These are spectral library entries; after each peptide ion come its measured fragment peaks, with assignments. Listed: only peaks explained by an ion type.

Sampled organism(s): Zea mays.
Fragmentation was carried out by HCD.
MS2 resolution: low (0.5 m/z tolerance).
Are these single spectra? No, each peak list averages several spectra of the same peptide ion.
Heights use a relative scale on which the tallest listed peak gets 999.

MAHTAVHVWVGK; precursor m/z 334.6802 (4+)
147.20 356 y1+
159.12 931 Imm-W
175.14 201 a2+
204.15 999 y2+
303.28 419 y3+
363.31 349 y6++
489.32 275 y4+
588.39 115 y5+
Estimated confidence: firm

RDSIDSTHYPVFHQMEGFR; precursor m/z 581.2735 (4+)
136.12 345 Imm-Y
175.23 255 y1+
379.35 462 y3+
456.76 668 b8++
508.42 372 y4+
516.72 169 y12+++
538.50 619 b9++
562.26 281 b14+++
577.26 328 precursor-H2O++++
587.42 771 b5+
588.40 179 b5+ iso1
624.60 999 y10++
636.61 512 b11++
639.47 884 y5+
640.43 275 y5+ iso1
656.33 176 b6-H2O+
674.41 211 b6+
706.12 458 y11++
710.16 338 b12++
747.51 279 a7+
749.52 184 y6-H2O+
750.49 526 y6-NH3+
751.46 129 y6-NH3+ iso1
757.47 461 b7-H2O+
767.48 841 y6+
768.45 311 y6+ iso1
775.49 934 b7+
776.48 301 b7+ iso1
778.62 129 b13++
904.52 434 y7+
905.51 183 y7+ iso1
912.51 276 b8+
1051.57 364 y8+
1052.58 181 y8+ iso1
1075.57 272 b9+
1247.69 181 y10+
Estimated confidence: firm